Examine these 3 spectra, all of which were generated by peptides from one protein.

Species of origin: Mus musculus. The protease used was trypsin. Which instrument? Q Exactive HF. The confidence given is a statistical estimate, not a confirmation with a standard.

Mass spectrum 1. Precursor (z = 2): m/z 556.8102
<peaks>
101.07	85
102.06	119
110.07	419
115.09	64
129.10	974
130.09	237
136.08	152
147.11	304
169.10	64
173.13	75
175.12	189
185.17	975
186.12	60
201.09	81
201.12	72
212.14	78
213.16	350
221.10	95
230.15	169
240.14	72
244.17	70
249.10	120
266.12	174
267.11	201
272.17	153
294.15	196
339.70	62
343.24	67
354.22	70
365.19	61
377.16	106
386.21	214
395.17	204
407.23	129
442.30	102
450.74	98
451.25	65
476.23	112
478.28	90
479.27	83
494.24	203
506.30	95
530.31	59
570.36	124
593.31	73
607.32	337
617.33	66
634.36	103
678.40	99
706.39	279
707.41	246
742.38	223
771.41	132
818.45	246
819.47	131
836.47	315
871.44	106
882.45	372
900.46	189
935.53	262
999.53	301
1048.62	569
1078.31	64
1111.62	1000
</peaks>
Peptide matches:
1. IVEHQVLM[Oxidation]K [99%]
Peak assignments: 101.07 [imm Q] | 102.06 [imm E] | 110.07 [imm H] | 129.10 [y1-H2O] | 130.09 [y1-NH3] | 147.11 [y1] | 185.17 [a2] | 213.16 [b2] | 230.15 [y2-CH4SO] | 240.14 [b4²⁺] | 249.10 [internal-EH-H2O] | 266.12 [internal-HQ] | 267.11 [internal-EH] | 294.15 [y2] | 343.24 [y3-CH4SO] | 354.22 [y6-CH4SO²⁺] | 365.19 [internal-HQV] | 377.16 [internal-EHQ-H2O] | 386.21 [y6²⁺] | 395.17 [internal-EHQ] | 407.23 [y3] | 442.30 [y4-CH4SO] | 450.74 [y7²⁺] | 478.28 [internal-HQVL] | 479.27 [b4] | 494.24 [internal-VEHQ] | 506.30 [y4] | 570.36 [y5-CH4SO] | 607.32 [b5] | 617.33 [y5-NH3] | 634.36 [y5] | 678.40 [a6] | 706.39 [b6] | 771.41 [y6] | 819.47 [b7] | 836.47 [y7-CH4SO] | 882.45 [y7-H2O] | 900.46 [y7] | 935.53 [y8-CH4SO] | 999.53 [y8]

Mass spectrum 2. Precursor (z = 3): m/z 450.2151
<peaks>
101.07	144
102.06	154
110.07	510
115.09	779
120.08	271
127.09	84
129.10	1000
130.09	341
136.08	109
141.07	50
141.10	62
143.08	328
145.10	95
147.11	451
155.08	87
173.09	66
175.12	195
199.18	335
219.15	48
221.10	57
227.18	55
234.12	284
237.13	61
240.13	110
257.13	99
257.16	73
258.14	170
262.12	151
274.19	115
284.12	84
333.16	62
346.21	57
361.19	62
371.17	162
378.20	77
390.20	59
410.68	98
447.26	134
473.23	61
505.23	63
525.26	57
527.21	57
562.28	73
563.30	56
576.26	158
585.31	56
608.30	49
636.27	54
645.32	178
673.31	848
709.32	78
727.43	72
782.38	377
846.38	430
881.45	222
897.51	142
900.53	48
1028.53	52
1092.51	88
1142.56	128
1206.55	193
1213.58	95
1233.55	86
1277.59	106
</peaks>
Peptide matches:
1. AANFVHM[Oxidation]DTAQK [99%]
Peak assignments: 110.07 [imm H] | 115.09 [a2] | 120.08 [imm F] | 129.10 [y1-H2O] | 130.09 [y1-NH3] | 143.08 [b2] | 147.11 [y1] | 257.13 [b3] | 257.16 [y2-H2O] | 258.14 [y2-NH3] | 333.16 [internal-ANF] | 346.21 [y3] | 361.19 [internal-NFV] | 447.26 [y4] | 473.23 [y8²⁺] | 562.28 [y5] | 645.32 [y6-CH4SO] | 709.32 [y6] | 782.38 [y7-CH4SO] | 846.38 [y7] | 1092.51 [y9] | 1142.56 [y10-CH4SO] | 1206.55 [y10] | 1277.59 [y11]

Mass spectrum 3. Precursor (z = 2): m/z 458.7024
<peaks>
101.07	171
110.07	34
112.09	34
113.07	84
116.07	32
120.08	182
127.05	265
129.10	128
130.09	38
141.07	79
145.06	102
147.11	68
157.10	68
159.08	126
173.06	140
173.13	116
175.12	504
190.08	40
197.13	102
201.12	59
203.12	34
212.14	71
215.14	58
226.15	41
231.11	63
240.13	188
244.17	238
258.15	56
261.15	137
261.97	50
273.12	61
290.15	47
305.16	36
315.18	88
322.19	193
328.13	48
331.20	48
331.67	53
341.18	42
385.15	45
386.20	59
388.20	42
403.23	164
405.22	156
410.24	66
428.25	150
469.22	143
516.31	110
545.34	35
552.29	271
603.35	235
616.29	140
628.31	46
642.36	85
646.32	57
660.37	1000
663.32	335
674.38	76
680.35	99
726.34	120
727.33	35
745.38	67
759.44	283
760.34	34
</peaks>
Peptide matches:
1. GDQFM[Oxidation]FR [99%]
Peak assignments: 112.09 [imm R-NH3] | 120.08 [imm F] | 145.06 [a2] | 173.06 [b2] | 175.12 [y1] | 273.12 [a3] | 305.16 [y2-NH3] | 322.19 [y2] | 405.22 [y3-CH4SO] | 469.22 [y3] | 552.29 [y4-CH4SO] | 616.29 [y4] | 680.35 [y5-CH4SO] | 727.33 [y5-NH3]

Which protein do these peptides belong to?
Calcium/calmodulin-dependent protein kinase type IV (Camk4, P08414).

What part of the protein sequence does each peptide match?
IVEHQVLMK (187-195), GDQFMFR (242-248), AANFVHMDTAQK (300-311).

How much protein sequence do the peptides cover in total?
Coverage 6% (28/469 residues).